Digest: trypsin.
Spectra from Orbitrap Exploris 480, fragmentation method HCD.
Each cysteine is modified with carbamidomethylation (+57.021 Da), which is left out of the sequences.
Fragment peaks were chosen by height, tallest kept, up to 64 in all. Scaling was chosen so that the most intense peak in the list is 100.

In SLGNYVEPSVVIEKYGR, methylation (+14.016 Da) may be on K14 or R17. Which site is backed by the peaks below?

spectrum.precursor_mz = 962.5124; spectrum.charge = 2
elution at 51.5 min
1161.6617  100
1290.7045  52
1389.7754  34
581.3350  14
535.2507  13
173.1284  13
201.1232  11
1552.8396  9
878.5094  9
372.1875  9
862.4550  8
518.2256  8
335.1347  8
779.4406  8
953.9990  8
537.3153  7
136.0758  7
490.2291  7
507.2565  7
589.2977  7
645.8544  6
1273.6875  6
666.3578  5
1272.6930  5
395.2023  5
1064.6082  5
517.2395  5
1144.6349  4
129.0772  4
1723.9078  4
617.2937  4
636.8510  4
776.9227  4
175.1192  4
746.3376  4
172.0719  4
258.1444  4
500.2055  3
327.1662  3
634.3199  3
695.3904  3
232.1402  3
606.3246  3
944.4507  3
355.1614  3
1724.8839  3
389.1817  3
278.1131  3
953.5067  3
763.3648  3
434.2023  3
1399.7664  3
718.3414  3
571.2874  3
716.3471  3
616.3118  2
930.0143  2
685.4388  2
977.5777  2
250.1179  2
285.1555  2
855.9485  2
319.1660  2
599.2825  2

y1+ at 175.1192, y2+ at 232.1402 and y3+ at 395.2023: consistent with K14, not with R17. Site: K14. Peptide: SLGNYVEPSVVIEK(me)YGR.

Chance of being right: 90%
Explained peaks:
- Imm-Y, 136.0758
- internal-GN, 172.0719
- a2+, 173.1284
- y1+, 175.1192
- b2+, 201.1232
- y2+, 232.1402
- internal-NY-CO, 250.1179
- b3+, 258.1444
- internal-NY, 278.1131
- internal-LGN, 285.1555
- internal-GNY, 335.1347
- b4-NH3+, 355.1614
- b4+, 372.1875
- y3+, 395.2023
- internal-GNYV, 434.2023
- a5+, 507.2565
- b5-H2O+, 517.2395
- b5-NH3+, 518.2256
- b5+, 535.2507
- y4+, 537.3153
- y10++, 581.3350
- a6+, 606.3246
- b6-H2O+, 616.3118
- b6-NH3+, 617.2937
- b6+, 634.3199
- y11-H2O++, 636.8510
- y11++, 645.8544
- y5+, 666.3578
- y12++, 695.3904
- b7-NH3+, 746.3376
- b7+, 763.3648
- y13++, 776.9227
- y6+, 779.4406
- y15++, 862.4550
- y7+, 878.5094
- prec-H2O++, 953.5067
- prec-NH3++, 953.9990
- y8+, 977.5777
- y9+, 1064.6082
- y10-NH3+, 1144.6349
- y10+, 1161.6617
- y11-H2O+, 1272.6930
- y11-NH3+, 1273.6875
- y11+, 1290.7045
- y12+, 1389.7754
- y13+, 1552.8396
- y15+, 1723.9078